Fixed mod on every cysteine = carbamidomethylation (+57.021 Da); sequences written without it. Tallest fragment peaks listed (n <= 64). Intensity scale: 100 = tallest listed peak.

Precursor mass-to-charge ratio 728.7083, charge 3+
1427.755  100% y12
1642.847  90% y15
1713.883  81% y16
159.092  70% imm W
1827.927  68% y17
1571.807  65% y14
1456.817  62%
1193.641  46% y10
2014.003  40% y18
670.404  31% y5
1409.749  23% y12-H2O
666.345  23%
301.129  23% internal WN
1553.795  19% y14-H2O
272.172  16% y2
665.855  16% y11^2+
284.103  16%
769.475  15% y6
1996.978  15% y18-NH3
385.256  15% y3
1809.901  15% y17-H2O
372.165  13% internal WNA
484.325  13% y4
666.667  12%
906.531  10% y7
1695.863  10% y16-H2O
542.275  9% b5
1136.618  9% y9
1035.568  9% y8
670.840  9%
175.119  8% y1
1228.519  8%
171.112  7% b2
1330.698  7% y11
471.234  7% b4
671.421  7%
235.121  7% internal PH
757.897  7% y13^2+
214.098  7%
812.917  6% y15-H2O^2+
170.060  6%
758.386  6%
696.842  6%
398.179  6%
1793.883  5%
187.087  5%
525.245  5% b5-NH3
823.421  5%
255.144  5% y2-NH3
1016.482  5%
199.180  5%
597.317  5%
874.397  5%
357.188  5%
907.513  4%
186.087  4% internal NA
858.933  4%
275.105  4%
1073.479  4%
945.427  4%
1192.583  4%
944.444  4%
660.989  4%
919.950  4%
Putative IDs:
- AVWNAAGSPHGTEHVWVLPR [99%]
Mods: none
Molecular formula: C100H146N30O26
Mass error: +0.3 ppm
Intensity explained: 79%
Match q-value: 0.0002
Protein: Sterol-4-alpha-carboxylate 3-dehydrogenase ERG26, decarboxylating (SMACR_04350, A0A8S9A1X7)
Precursor neutral mass: 2183.103 Da
Stretches of unproven order: A1-V2

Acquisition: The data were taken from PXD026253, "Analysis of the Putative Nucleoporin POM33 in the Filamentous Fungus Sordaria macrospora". Source organism: Sordaria macrospora. The digestion used trypsin. Spectrometer: Q Exactive HF. These are deconvoluted peaks, so an ion of higher charge, the precursor included, can appear at its 1+ m/z.